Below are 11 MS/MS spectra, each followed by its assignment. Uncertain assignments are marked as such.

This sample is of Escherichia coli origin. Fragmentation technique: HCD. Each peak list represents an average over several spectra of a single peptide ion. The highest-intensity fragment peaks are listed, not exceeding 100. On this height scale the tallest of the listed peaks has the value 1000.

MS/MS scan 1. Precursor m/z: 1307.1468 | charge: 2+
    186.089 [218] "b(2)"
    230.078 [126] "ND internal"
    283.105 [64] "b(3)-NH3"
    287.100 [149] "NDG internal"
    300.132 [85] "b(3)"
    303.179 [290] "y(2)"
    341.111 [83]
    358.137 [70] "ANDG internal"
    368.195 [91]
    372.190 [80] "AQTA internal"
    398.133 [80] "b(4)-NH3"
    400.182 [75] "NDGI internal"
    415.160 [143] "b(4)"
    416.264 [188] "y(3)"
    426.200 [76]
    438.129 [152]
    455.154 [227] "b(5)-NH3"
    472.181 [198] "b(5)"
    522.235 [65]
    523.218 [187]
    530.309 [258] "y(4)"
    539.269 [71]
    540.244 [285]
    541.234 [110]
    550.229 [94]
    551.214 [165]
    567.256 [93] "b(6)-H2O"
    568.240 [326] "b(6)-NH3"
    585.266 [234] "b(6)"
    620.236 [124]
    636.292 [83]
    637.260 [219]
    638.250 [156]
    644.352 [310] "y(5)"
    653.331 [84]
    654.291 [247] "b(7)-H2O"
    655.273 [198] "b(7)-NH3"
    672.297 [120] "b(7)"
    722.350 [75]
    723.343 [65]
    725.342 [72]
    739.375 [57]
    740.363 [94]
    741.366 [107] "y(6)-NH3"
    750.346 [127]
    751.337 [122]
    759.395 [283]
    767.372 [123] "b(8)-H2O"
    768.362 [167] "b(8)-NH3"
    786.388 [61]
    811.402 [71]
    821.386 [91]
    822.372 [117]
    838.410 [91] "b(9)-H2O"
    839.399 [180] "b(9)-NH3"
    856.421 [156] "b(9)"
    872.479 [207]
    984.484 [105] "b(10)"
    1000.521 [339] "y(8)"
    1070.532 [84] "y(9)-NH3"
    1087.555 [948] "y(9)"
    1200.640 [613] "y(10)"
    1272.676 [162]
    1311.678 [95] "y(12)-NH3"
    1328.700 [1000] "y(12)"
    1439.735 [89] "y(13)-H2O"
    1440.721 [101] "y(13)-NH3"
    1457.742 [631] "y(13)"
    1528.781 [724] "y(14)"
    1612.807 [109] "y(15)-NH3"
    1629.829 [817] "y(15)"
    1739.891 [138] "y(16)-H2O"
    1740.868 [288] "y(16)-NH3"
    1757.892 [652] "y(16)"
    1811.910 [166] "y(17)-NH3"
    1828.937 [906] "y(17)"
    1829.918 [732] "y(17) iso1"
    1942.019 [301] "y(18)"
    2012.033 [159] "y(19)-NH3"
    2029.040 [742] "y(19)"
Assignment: NANDGISLAQTAEGALSEINNNLQR
Certainty: 0.99
Theoretical neutral mass: 2612.2790 Da
Residues whose order the peaks leave open: N1-A2, G14-A15, E18-N20, Q24-R25

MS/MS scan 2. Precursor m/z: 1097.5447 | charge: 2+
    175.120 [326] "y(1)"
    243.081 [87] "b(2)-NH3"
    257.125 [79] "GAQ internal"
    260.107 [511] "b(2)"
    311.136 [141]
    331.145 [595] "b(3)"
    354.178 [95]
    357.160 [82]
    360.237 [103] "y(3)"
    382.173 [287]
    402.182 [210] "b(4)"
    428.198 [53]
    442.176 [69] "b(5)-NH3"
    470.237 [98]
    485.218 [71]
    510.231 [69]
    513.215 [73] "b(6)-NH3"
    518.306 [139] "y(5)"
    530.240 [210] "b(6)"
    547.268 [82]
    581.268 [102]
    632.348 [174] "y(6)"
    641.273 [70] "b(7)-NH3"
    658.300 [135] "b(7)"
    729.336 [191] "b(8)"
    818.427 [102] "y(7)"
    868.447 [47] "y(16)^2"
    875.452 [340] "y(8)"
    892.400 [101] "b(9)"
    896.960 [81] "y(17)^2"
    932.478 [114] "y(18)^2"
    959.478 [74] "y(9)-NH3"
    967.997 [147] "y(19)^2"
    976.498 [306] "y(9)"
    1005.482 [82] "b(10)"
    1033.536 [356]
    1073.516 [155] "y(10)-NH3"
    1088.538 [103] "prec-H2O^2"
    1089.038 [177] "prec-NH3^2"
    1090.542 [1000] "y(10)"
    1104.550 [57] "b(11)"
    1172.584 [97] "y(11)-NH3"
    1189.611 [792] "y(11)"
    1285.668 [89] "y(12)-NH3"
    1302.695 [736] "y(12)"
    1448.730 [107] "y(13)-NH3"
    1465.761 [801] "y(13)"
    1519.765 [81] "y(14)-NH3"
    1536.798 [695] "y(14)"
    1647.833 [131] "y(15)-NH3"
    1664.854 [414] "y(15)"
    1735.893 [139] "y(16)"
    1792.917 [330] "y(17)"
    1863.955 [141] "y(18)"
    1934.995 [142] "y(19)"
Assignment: MQAAGAQAYLVNTGWNGTGKR
Certainty: 0.99
Theoretical neutral mass: 2193.0749 Da
Protein's organism: Escherichia coli
Residues whose order the peaks leave open: M1-Q2, G17-T18, G19-K20

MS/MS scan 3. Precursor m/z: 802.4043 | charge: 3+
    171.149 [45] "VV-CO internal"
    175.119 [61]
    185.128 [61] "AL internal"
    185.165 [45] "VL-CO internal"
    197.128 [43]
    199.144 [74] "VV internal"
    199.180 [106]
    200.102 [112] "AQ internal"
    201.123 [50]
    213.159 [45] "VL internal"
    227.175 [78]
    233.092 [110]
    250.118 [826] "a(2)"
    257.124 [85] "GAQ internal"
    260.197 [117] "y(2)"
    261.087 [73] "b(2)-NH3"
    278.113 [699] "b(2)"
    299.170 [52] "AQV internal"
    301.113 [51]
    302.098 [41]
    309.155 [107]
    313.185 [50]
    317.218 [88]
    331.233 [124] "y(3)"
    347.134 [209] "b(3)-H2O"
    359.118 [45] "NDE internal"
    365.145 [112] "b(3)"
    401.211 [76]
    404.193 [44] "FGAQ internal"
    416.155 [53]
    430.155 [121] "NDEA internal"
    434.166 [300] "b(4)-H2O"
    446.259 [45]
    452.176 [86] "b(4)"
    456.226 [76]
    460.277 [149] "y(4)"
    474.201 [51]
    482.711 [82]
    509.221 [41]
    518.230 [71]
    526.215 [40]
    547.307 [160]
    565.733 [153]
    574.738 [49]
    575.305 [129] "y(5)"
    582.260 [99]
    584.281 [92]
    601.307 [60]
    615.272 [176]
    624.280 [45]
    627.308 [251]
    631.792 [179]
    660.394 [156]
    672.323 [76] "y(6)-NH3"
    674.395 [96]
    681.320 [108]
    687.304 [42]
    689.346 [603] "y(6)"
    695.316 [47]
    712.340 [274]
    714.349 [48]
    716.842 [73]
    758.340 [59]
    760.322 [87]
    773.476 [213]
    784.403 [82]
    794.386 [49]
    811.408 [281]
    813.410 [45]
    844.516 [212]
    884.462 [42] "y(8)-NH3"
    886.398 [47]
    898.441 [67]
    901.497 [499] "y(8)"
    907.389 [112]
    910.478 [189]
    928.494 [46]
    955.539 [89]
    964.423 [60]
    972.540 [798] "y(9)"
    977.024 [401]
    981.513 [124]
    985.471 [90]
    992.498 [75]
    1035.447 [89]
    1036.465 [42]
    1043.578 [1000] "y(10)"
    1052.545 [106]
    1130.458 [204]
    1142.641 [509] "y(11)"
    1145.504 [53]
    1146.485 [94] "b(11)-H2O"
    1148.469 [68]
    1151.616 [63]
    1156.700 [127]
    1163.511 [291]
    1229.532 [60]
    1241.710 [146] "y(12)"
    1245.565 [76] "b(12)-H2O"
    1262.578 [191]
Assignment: NYSSPPN[Deamidated]FGAQVVAAVLNDEALK
Certainty: 0.55
Also possible: NYSSPPNFGAQ[Deamidated]VVAAVLNDEALK - 0.40
Localization is not certain.
Protein's organism: Escherichia coli

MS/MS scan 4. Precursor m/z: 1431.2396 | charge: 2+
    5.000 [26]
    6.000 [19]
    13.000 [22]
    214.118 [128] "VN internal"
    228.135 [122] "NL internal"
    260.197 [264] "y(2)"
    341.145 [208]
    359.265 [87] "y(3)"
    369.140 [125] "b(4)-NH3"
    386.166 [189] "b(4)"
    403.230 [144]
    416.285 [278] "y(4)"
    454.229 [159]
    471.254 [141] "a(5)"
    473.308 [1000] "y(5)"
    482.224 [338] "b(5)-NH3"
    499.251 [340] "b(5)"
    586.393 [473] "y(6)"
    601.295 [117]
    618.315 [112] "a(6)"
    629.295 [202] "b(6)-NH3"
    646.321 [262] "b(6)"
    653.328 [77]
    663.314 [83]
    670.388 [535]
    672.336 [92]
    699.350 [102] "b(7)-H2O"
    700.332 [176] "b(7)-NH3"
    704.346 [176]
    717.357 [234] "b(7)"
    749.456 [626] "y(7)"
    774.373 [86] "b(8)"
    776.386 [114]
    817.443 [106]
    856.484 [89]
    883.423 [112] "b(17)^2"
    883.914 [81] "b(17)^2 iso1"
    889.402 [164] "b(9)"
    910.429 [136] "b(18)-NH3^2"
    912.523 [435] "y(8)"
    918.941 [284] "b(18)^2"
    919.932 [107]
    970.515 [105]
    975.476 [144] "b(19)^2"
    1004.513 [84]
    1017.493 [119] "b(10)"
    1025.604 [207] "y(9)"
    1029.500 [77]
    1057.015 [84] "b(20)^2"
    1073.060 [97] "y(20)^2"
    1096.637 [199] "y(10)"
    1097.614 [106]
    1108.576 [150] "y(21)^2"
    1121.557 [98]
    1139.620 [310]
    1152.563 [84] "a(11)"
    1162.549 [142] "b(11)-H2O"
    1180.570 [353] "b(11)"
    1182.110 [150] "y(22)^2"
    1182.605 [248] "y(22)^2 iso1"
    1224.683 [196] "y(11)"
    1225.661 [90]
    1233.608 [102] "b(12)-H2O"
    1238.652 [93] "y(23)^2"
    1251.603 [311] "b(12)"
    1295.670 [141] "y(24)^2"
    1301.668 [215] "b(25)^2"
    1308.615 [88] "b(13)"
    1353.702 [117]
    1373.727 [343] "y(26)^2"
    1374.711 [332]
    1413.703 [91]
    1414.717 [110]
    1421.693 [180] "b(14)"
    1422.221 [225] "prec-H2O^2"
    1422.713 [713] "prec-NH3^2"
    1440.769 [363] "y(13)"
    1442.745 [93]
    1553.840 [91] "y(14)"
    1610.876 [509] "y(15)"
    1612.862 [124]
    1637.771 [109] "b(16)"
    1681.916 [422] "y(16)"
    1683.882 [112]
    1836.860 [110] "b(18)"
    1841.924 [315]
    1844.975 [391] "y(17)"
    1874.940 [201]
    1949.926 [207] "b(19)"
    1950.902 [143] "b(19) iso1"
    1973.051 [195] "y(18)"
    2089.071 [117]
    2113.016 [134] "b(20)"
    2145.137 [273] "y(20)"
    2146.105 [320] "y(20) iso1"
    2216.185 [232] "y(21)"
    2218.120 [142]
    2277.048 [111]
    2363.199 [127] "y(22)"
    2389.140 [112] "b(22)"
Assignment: N[Deamidated]GVNLFAGDKYAGLSEQALYYIGGVIK
Certainty: 0.98
Theoretical neutral mass: 2860.4647 Da
Protein's organism: Escherichia coli
Residues whose order the peaks leave open: G2-V3, S15-E16, I26-K27

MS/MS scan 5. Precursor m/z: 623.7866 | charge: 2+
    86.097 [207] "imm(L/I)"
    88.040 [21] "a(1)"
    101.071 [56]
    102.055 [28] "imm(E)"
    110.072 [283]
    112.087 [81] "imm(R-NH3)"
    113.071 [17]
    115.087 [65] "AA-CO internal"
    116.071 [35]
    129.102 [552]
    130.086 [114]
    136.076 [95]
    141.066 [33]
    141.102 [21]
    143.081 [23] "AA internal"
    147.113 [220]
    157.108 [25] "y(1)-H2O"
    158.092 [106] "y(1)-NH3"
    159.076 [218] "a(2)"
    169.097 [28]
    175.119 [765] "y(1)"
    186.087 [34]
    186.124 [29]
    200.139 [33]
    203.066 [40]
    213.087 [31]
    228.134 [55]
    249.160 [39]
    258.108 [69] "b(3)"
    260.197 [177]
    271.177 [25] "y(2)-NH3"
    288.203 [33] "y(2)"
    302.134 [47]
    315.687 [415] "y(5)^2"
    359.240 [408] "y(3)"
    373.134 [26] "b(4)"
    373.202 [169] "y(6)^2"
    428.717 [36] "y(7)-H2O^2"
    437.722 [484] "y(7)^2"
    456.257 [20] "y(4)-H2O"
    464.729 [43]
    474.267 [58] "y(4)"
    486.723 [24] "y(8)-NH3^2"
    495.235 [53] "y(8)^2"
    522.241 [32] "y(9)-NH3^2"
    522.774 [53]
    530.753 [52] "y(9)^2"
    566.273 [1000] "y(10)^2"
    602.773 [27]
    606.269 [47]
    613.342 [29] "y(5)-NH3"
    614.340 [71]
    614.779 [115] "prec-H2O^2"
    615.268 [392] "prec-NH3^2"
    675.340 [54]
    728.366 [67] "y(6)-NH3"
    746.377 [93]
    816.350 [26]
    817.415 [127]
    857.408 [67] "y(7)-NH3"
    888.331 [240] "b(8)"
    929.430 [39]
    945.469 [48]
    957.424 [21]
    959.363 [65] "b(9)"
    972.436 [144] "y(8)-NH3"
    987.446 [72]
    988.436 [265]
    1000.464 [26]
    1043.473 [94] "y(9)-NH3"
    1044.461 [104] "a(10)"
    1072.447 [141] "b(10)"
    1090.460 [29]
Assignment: N[Deamidated]AADEDRDALR
Certainty: 0.99
Theoretical neutral mass: 1245.5586 Da
Protein's organism: Escherichia coli
Residues whose order the peaks leave open: none

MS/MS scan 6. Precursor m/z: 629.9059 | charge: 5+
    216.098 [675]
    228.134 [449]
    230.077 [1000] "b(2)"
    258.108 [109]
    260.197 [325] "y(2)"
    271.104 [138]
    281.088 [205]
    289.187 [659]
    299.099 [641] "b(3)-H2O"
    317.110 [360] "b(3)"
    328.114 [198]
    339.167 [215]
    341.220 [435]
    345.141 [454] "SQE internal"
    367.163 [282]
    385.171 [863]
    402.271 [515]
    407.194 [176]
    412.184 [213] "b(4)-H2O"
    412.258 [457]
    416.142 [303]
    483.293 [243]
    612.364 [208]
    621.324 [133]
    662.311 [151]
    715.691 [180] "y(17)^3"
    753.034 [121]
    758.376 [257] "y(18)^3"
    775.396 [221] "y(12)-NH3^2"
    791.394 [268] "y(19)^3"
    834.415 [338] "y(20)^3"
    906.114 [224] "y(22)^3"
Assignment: N[Deamidated]NSLSQEVQNAQHQREELERENNHLK
Certainty: 0.70
Also possible: NN[Deamidated]SLSQEVQNAQHQREELERENNHLK - 0.20
Localization is not certain.
Protein's organism: Escherichia coli

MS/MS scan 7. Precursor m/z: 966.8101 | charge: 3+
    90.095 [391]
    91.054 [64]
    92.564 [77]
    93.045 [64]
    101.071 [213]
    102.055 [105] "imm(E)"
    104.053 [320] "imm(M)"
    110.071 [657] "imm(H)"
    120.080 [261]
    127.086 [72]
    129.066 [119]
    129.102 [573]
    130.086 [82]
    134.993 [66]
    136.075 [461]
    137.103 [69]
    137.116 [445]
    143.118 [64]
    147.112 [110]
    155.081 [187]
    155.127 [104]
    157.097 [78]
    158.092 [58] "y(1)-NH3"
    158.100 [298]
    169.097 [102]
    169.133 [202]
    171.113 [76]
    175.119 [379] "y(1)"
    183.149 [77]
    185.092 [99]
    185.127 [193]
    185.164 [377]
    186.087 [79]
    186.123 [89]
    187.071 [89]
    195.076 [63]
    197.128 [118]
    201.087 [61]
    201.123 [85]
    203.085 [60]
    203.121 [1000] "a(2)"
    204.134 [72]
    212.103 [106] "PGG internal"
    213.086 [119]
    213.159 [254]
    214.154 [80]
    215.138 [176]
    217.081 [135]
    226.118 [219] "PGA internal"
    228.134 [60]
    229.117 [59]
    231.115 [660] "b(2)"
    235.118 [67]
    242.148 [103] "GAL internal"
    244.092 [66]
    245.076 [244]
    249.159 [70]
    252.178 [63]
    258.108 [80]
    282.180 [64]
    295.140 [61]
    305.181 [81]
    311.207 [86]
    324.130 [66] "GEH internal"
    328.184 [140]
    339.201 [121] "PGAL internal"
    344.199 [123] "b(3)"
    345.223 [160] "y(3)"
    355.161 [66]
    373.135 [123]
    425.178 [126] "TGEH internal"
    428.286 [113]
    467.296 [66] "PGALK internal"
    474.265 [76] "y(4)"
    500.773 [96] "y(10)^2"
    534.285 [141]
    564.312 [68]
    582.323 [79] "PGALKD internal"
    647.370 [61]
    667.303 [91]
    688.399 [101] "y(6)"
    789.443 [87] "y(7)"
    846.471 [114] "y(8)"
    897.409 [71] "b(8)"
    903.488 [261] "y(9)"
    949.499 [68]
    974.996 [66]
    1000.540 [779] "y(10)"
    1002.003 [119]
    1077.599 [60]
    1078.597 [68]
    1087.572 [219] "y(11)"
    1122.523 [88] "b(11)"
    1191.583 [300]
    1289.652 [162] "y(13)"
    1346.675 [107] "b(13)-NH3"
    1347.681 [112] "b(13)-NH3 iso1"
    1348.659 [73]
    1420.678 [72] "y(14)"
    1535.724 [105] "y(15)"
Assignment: MVLETGEHPGALKDMVCSPGGTTIEAVR
Certainty: 0.99
Theoretical neutral mass: 2897.4085 Da
Protein's organism: Escherichia coli
Residues whose order the peaks leave open: M1-V2, E4-H8, P9-A11, L12-K13, V16-C17, T23-I24, A26-V27

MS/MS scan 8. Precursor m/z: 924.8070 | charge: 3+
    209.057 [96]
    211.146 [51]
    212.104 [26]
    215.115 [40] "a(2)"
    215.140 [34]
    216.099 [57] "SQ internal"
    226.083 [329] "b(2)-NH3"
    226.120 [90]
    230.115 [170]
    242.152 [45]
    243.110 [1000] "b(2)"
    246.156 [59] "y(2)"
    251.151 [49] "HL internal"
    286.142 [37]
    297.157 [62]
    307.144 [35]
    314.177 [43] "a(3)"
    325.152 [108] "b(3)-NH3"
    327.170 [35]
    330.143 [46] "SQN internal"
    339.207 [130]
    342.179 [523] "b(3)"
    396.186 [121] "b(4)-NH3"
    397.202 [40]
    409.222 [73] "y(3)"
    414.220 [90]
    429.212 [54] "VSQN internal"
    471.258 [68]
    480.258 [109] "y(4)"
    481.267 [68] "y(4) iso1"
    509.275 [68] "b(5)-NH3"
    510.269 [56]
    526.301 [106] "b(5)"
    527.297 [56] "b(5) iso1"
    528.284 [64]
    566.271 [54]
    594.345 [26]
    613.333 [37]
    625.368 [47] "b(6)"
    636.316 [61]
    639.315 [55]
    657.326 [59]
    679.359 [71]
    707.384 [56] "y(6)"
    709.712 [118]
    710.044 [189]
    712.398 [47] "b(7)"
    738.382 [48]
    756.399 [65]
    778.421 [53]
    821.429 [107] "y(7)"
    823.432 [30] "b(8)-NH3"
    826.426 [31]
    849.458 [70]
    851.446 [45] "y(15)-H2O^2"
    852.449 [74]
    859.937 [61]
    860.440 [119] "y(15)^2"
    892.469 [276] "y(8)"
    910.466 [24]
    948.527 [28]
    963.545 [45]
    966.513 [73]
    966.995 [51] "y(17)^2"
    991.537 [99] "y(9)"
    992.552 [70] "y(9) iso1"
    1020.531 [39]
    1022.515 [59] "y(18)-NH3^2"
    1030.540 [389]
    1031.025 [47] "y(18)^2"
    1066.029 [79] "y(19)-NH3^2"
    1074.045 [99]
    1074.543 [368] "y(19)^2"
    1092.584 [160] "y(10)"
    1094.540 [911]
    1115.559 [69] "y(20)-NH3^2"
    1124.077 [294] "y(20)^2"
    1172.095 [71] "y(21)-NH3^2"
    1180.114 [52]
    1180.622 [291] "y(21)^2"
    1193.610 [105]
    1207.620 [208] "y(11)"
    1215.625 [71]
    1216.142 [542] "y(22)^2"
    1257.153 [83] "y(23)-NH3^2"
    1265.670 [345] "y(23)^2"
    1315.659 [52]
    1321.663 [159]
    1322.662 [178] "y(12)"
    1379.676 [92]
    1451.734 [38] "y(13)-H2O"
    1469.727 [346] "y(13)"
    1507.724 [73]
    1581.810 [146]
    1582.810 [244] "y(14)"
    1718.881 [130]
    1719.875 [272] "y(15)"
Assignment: NQVALVSQNVHLFN[Deamidated]DTVANNIAYAR
Certainty: 0.85
Also possible: NQVALVSQN[Deamidated]VHLFNDTVANNIAYAR - 0.15
Localization is not certain.
Theoretical neutral mass: 2771.3991 Da
Protein's organism: Escherichia coli
Residues whose order the peaks leave open: N1-Q2, N9-V10, N20-I21, A24-R25

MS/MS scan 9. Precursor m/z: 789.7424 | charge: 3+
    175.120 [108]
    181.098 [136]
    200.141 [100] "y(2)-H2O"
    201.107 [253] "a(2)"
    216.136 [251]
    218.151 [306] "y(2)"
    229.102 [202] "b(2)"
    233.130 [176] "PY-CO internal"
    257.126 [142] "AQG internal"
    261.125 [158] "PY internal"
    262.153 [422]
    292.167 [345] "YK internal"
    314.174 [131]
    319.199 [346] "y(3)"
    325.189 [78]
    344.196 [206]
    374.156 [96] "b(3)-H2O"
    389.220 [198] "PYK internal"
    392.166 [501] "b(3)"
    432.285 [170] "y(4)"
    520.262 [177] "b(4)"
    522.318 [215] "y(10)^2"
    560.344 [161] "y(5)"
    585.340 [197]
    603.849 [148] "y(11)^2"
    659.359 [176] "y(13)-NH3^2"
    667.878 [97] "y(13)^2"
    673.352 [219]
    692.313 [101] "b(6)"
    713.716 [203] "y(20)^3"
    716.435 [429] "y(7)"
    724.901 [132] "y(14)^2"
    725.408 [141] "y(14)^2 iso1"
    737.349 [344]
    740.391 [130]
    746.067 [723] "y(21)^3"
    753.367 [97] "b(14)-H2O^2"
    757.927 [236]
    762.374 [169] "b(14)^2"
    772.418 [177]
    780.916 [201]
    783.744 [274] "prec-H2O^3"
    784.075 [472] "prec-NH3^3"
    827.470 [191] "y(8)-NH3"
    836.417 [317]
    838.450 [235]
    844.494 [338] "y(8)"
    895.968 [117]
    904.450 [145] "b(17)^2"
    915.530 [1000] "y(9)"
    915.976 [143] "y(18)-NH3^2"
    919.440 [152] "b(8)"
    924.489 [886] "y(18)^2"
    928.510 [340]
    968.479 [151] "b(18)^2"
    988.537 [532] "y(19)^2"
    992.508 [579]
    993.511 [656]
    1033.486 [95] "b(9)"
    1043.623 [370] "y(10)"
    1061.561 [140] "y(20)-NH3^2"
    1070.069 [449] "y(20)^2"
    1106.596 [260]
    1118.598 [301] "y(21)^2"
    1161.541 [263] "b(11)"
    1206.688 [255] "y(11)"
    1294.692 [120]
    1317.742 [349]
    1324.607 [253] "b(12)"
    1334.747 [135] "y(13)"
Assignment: MPYKGDNINGAYKAQGVQLTAK
Certainty: 0.99
Theoretical neutral mass: 2366.2053 Da
Residues whose order the peaks leave open: G5-D6, N7-I8, G10-A11, G16-V17, A21-K22

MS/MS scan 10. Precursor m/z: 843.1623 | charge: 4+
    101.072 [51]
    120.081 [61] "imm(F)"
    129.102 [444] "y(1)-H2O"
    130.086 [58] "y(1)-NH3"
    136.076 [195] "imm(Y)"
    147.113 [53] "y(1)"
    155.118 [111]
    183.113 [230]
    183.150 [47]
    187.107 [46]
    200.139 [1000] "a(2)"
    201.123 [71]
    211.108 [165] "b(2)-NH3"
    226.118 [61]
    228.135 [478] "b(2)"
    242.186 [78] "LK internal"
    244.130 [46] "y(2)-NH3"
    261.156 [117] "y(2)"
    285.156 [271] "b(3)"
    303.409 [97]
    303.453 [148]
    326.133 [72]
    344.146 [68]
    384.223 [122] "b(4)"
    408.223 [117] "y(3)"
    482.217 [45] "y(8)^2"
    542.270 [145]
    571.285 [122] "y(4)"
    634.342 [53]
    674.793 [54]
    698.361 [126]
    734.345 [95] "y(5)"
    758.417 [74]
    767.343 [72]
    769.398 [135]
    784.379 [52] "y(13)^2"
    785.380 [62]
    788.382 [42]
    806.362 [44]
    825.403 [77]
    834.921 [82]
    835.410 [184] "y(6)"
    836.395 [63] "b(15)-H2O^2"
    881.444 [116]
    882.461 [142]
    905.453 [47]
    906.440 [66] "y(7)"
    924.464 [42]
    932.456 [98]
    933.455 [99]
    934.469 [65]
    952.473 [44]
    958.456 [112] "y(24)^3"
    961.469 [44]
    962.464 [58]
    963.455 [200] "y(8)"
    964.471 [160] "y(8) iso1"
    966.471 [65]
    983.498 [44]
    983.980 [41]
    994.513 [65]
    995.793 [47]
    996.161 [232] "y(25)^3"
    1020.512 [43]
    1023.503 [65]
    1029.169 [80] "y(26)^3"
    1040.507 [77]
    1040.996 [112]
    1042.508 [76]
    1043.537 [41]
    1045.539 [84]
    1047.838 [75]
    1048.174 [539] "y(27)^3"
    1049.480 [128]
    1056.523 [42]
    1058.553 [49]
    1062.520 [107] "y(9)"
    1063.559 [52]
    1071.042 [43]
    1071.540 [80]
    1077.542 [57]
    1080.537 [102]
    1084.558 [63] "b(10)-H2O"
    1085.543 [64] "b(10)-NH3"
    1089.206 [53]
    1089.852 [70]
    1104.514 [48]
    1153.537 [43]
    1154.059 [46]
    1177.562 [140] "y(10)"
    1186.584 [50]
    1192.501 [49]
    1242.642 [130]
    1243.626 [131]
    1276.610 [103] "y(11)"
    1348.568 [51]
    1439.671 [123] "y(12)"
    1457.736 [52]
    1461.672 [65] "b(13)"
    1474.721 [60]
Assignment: NLGVIN[Deamidated]GRNYDDEDILKYVDVGATYYFNK
Certainty: 0.85
Also possible: NLGVINGRN[Deamidated]YDDEDILKYVDVGATYYFNK - 0.15
Localization is not certain.
Theoretical neutral mass: 3368.6201 Da
Residues whose order the peaks leave open: N1-L2, N6-E13, D14-L16

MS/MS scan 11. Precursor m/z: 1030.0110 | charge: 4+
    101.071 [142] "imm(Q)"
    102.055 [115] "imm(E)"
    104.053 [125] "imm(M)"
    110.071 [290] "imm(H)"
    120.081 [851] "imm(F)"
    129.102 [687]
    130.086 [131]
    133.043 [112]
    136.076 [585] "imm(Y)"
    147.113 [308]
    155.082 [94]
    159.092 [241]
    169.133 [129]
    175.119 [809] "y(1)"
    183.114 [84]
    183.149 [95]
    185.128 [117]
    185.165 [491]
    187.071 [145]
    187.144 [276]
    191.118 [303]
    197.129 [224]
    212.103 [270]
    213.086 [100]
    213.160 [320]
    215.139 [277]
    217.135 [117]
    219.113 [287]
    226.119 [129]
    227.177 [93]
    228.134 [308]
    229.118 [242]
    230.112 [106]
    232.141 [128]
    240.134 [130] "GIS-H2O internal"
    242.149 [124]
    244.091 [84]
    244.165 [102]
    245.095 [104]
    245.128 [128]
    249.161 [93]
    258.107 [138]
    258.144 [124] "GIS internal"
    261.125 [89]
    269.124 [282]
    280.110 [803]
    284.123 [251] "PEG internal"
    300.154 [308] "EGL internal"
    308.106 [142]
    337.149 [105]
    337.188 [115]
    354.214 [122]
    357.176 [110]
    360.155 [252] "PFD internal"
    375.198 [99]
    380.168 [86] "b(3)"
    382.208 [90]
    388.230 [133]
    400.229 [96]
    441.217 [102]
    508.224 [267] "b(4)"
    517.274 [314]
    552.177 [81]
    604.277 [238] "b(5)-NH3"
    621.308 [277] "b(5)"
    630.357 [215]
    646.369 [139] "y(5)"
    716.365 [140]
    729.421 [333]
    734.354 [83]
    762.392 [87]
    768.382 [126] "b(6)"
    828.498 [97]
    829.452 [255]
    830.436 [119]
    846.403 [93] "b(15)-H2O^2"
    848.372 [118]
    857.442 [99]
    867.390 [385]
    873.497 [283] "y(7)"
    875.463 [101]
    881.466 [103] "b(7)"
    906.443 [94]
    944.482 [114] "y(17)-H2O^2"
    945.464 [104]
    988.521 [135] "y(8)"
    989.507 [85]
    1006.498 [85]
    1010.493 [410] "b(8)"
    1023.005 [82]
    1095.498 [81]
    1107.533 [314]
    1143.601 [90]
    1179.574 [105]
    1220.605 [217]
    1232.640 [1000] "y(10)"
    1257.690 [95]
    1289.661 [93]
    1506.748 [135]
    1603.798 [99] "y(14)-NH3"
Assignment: NQHQIFLEPEGLTSN[Deamidated]EIYPN[Deamidated]GISTSLPFDVQMQIVR
Certainty: 0.90
Theoretical neutral mass: 4116.0150 Da
Protein's organism: Escherichia coli
Residues whose order the peaks leave open: N1-H3, P9-L26, P27-F28, V30-Q31, M32-V35